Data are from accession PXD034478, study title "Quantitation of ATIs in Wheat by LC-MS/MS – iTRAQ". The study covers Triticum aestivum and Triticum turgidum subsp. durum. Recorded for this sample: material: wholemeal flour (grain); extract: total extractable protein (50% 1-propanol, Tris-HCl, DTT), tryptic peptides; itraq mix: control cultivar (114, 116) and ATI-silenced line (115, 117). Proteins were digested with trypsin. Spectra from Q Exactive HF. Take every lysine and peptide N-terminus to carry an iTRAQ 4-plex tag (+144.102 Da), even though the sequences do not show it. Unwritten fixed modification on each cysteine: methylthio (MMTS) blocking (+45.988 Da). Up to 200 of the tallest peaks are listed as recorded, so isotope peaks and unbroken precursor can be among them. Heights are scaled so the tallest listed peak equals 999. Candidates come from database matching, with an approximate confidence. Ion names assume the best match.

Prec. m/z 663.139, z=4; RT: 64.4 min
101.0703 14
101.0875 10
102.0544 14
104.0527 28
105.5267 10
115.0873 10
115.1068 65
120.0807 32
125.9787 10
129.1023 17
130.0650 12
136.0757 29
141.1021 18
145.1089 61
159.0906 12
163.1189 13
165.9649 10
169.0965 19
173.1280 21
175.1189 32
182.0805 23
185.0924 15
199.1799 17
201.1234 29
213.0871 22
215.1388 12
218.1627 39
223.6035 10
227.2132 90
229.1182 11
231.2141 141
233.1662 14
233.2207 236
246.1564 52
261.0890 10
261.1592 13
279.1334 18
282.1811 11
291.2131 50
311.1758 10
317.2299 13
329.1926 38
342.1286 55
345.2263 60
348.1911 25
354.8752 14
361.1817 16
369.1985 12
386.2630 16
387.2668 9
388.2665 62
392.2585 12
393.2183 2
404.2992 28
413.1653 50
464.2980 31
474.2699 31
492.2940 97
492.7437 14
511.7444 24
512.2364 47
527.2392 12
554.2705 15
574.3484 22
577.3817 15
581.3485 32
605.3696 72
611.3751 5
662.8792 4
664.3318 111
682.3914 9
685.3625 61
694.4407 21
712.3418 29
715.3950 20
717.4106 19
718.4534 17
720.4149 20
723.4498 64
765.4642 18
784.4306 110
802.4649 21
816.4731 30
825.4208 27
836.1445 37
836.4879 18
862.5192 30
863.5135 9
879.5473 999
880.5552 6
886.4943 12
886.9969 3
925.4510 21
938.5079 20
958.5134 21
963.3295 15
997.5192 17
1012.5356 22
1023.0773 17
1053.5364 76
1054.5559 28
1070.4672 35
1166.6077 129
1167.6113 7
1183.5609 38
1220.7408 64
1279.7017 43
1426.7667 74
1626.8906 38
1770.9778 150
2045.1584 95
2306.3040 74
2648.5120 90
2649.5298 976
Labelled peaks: 115.1068: reporter ion | 120.0807: imm(F) | 145.1089: whole tag | 175.1189: y1 | 218.1627: a1 | 246.1564: b1 | 282.1811: int PAL | 317.2299: a2 | 329.1926: y3 | 345.2263: b2 | 464.2980: a3 | 492.2940: b3 | 577.3817: a4 | 581.3485: y5-NH3 | 605.3696: b4 | 682.3914: y19³⁺ | 694.4407: y6-NH3 | 715.3950: b12²⁺ | 718.4534: b5 | 765.4642: y7-NH3 | 862.5192: y8-NH3 | 879.5473: y8 | 880.5552: y8 isotope | 1023.0773: y19²⁺ | 1220.7408: y11 | 1770.9778: b15 | 2045.1584: y19 | 2649.5298: parent
Suggested sequence: TVFIIGATNRPDIIDPALLRPGR - 90%
Modifications: only the fixed ones
Backbone bonds with an ion: 9 of 22
Precursor neutral mass: 2648.527 Da